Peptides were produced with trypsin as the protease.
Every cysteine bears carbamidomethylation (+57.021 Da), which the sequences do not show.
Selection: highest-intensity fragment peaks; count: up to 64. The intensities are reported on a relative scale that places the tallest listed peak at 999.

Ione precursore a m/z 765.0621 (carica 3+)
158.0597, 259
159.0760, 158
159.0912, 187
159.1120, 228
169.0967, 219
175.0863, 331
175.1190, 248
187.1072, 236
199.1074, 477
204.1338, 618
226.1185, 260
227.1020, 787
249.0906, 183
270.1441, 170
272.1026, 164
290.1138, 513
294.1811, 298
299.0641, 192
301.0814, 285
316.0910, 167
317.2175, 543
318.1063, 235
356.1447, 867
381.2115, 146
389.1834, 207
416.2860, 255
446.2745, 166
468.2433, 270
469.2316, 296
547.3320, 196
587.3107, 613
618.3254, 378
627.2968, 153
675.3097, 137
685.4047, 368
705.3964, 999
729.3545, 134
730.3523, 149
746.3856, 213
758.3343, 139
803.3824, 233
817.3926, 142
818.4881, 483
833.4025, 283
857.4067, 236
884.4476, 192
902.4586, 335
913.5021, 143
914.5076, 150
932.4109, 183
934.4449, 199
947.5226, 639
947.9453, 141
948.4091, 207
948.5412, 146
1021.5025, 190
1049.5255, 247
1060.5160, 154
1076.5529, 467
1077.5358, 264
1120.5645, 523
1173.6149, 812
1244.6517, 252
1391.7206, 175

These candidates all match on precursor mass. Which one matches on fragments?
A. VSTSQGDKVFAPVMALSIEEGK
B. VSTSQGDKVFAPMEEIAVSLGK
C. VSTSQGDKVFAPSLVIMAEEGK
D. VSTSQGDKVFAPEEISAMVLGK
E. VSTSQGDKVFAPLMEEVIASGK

Select D (VSTSQGDKVFAPEEISAMVLGK). b and y ions matched in the spectrum: 11 for A, 13 for B, 11 for C, 18 for D and 11 for E.

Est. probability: 0.99
Annotated peaks: 159.0760 = SA internal | 159.1120 = y(3)^2+ | 169.0967 = b(2)-H2O | 187.1072 = b(2) | 199.1074 = PE-CO internal | 204.1338 = y(2) | 227.1020 = PE internal | 270.1441 = b(3)-H2O | 290.1138 = SAM internal | 317.2175 = y(3) | 356.1447 = PEE internal | 389.1834 = SAMV internal | 416.2860 = y(4) | 446.2745 = KVFA internal | 469.2316 = PEEI internal | 547.3320 = y(5) | 587.3107 = y(11)^2+ | 627.2968 = PEEISA internal | 705.3964 = y(7) | 729.3545 = b(14)-H2O^2+ | 803.3824 = b(8) | 818.4881 = y(8) | 884.4476 = b(9)-H2O | 902.4586 = b(9) | 947.5226 = y(9) | 1049.5255 = b(10) | 1076.5529 = y(10) | 1120.5645 = b(11) | 1173.6149 = y(11) | 1244.6517 = y(12) | 1391.7206 = y(13)